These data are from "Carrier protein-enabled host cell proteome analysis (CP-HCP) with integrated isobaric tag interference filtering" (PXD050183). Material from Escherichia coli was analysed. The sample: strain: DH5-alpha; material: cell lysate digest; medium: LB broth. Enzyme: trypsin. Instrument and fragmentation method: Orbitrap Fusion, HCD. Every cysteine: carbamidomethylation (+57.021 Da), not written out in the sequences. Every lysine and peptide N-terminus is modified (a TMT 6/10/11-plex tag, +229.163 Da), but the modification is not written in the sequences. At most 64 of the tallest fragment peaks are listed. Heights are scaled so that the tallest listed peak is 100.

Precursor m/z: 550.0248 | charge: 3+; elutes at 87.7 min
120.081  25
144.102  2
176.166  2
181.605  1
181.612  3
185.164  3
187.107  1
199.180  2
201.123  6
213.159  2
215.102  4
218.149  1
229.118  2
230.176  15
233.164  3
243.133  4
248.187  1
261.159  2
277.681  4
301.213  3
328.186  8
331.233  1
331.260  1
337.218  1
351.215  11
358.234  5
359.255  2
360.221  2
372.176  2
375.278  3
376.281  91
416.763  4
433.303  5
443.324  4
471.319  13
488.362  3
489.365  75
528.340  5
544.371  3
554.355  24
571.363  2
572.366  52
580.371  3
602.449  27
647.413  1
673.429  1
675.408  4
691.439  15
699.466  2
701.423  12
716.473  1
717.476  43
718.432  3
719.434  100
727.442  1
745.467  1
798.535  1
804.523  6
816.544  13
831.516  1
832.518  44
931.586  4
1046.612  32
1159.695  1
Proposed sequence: AGLTFLVDLIK, secure
PTMs: only the fixed ones
Molecular formula: C73[13C]8H136N14[15N]2O19
Error: +9.0 ppm
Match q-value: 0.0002
Source protein: Maltose/maltodextrin-binding periplasmic protein (malE, P0AEY0)
Species: Escherichia coli
Observed mass: 1647.053 Da
Order taken from the database: none
Marked peaks: y1 = 376.281 | y2 = 489.365 | y3 = 602.449 | y4 = 717.476 | y5 = 816.544 | b1 = 301.213 | b2 = 358.234 | b3 = 471.319 | b4 = 572.366 | b5 = 719.434 | b6 = 832.518 | b7 = 931.586 | b8 = 1046.612 | b9 = 1159.695 | y1-NH3 = 359.255 | y4-H2O = 699.466 | y5-H2O = 798.535 | y8-H2O^2+ = 580.371 | b4-H2O = 554.355 | b5-H2O = 701.423 | a3 = 443.324 | a4 = 544.371 | a5 = 691.439 | a6 = 804.523 | LV-CO internal = 185.164 | VD-CO internal = 187.107 | DL-CO internal = 201.123 | LV internal = 213.159 | VD internal = 215.102 | DL internal = 229.118 | imm. F = 120.081